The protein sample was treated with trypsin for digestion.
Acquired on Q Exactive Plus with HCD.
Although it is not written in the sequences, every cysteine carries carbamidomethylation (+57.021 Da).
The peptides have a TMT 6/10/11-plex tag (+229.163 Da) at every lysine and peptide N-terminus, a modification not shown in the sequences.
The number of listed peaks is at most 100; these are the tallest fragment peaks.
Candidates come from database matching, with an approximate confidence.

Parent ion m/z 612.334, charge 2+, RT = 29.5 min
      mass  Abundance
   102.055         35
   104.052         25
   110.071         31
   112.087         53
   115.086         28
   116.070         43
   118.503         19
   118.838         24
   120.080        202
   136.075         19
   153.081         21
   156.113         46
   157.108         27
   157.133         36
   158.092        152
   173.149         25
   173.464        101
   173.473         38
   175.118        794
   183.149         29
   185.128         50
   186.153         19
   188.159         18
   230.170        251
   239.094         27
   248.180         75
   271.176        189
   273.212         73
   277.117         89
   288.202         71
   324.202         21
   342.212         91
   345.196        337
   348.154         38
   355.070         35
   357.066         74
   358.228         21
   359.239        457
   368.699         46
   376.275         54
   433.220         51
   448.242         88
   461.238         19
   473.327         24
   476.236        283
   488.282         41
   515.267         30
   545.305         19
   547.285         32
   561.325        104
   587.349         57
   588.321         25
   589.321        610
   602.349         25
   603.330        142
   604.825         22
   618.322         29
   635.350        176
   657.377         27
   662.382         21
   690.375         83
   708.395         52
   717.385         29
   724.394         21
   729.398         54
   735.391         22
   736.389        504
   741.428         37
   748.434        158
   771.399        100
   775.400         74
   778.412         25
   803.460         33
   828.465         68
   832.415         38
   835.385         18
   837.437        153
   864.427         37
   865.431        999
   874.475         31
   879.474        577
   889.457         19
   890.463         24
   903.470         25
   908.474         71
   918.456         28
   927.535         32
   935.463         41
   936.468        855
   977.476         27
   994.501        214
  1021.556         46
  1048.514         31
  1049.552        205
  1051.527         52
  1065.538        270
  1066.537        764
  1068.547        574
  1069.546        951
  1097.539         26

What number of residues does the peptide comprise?
The peptide has 8 residues.

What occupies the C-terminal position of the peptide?
Arginine, i.e. R.

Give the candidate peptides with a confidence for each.
DMIFEALR [99%]

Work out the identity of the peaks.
{"865.431": "b(5)", "936.468": "b(6)", "175.118": "y(1)", "589.321": "b(3)", "879.474": "y(7)", "736.389": "b(4)", "359.239": "y(3)", "345.196": "b(1)", "476.236": "b(2)", "230.170": "cleaved tag", "1049.552": "b(7)", "120.080": "immonium F", "271.176": "y(2)-17", "635.350": "y(5)", "748.434": "y(6)", "837.437": "a(5)", "158.092": "y(1)-17", "603.330": "precursor-18^2", "561.325": "a(3)", "342.212": "y(3)-17", "277.117": "internal FE", "448.242": "a(2)", "908.474": "a(6)", "288.202": "y(2)", "112.087": "immonium R-17", "708.395": "a(4)", "185.128": "internal AL", "1021.556": "a(7)", "488.282": "y(4)", "348.154": "internal FEA", "157.133": "internal AL-28", "102.055": "immonium E", "618.322": "y(5)-17", "918.456": "b(6)-18", "157.108": "y(1)-18", "104.052": "immonium M", "461.238": "internal IFEA"}

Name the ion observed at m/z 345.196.
The ion b(1) gives the peak at m/z 345.196; it corresponds to the first residue (D), charge 1+.

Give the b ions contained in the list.
b1, b2, b3, b4, b5, b6 and b7.

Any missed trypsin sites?
There are none.

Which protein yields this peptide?
Phosphotransferase (CTHT_0014980, G0S1V6, Chaetomium thermophilum), residues 453 to 460.